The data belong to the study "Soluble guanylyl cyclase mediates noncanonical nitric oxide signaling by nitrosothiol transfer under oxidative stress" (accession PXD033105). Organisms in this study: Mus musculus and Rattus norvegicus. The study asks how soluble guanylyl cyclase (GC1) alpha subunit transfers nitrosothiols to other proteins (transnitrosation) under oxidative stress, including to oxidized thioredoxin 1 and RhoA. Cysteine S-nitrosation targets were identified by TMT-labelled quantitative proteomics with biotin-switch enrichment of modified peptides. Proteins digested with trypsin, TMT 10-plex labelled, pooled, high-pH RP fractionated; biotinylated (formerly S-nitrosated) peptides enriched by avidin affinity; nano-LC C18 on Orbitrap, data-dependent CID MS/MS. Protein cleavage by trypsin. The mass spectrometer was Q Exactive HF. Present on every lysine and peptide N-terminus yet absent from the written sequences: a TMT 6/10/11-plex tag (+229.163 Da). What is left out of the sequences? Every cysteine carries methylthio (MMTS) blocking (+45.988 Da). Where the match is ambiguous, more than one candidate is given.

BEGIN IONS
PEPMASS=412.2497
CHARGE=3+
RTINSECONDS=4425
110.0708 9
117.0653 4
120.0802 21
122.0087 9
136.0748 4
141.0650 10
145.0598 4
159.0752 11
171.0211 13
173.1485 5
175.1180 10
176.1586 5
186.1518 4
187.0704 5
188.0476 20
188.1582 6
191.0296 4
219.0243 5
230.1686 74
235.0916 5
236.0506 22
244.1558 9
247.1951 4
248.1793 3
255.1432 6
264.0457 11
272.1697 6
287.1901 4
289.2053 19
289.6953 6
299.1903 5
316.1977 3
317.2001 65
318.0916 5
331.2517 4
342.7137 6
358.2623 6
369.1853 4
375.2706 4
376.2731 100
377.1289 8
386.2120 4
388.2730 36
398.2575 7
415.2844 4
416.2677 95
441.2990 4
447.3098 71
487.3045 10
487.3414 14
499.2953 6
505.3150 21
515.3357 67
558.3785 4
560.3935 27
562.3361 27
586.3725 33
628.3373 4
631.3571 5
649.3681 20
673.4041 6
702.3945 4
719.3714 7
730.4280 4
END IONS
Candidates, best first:
1. SVVASGEK, very strong, 99%
Mass error: -5.0 ppm
Backbone bonds with an ion: 7 of 7
Neutral mass: 1233.727 Da
Residues whose order the peaks leave open: none
Labelled peaks:
mz,ion
117.0653,int. SG-CO
141.0650,int. AS-H2O
145.0598,int. SG
159.0752,int. AS
187.0704,int. GE
230.1686,tag ion
244.1558,y2-H2O++
289.2053,a1
317.2001,b1
358.2623,y1-H2O
376.2731,y1
388.2730,a2
398.2575,b2-H2O
416.2677,b2
487.3045,y2-H2O
487.3414,a3
505.3150,y2
515.3357,b3
558.3785,a4
562.3361,y3
586.3725,b4
631.3571,y4-H2O
649.3681,y4
673.4041,b5
702.3945,y5-H2O
730.4280,b6